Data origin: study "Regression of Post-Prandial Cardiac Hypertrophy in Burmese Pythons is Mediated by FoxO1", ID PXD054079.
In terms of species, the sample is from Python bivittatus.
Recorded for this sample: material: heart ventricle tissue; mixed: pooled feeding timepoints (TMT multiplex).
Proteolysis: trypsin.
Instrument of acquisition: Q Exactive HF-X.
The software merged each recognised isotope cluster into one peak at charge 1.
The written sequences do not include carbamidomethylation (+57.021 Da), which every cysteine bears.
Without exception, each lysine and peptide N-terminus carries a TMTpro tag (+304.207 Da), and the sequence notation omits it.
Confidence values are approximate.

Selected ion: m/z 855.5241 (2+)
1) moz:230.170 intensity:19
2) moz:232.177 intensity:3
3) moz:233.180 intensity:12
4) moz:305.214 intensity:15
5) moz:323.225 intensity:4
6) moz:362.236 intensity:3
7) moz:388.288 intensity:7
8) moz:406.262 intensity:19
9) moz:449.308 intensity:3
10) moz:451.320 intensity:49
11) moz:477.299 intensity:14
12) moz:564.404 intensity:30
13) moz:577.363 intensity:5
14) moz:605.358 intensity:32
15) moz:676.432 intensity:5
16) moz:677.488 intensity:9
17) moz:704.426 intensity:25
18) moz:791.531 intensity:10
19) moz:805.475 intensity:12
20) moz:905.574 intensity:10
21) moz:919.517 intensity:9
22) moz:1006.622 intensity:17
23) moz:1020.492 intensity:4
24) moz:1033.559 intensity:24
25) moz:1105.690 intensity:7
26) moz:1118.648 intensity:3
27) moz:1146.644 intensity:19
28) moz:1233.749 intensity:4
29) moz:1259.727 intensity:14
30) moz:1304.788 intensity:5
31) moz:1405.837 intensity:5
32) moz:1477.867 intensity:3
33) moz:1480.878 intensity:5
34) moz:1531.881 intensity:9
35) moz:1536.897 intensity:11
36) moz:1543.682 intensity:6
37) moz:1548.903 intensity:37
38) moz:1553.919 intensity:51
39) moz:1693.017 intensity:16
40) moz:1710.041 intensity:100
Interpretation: TAQVTNNILK [confident]
Theoretical neutral mass: 1709.0333 Da; Precursor error: +0.2 ppm; Matched intensity: 69%; Bond coverage: 9 of 9; From protein: Complement component C8 gamma chain (C8G, A0A9F2KVL0); Protein positions: 154-163; Taxon: Python bivittatus; Residues whose order the peaks leave open: none
Marked peaks:
305.214	intact tag
406.262	b1
449.308	a2
451.320	y1
477.299	b2
564.404	y2
577.363	a3
605.358	b3
676.432	a4
677.488	y3
704.426	b4
791.531	y4
805.475	b5
905.574	y5
919.517	b6
1006.622	y6
1033.559	b7
1105.690	y7
1118.648	a8
1146.644	b8
1233.749	y8
1259.727	b9
1304.788	y9
1710.041	precursor